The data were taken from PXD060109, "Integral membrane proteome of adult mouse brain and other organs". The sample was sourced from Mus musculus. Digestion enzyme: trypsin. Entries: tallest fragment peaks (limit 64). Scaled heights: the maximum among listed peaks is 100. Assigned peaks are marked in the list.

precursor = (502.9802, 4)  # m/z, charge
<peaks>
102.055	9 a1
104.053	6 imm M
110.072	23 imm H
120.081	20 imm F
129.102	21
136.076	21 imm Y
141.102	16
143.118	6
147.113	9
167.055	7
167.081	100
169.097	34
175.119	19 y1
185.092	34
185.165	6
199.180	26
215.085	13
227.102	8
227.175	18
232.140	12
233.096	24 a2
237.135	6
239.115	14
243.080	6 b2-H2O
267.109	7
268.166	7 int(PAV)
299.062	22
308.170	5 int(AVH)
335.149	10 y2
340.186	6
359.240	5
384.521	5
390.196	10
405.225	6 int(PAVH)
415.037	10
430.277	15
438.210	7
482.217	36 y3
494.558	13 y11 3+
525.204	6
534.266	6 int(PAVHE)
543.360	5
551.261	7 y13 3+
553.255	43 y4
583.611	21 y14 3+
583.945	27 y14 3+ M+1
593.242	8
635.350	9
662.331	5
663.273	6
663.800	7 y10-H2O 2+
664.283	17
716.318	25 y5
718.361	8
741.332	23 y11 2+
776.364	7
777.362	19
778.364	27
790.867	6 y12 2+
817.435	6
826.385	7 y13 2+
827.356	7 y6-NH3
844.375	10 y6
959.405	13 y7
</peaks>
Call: EMPAVHEQKDQYAFC[Carbamidomethyl]R (0.99)
Molecular formula: C86H129N25O27S2
Theoretical neutral mass: 2007.8931 Da
Cleavages seen: 11 of 15
Precursor neutral mass: 2007.892 Da
Probable second peptide in the scan: GGSHDAPENTLAAIR (3+), giving 359.240 (y3), 430.277 (y4), 525.204 (b6), 543.360 (y5)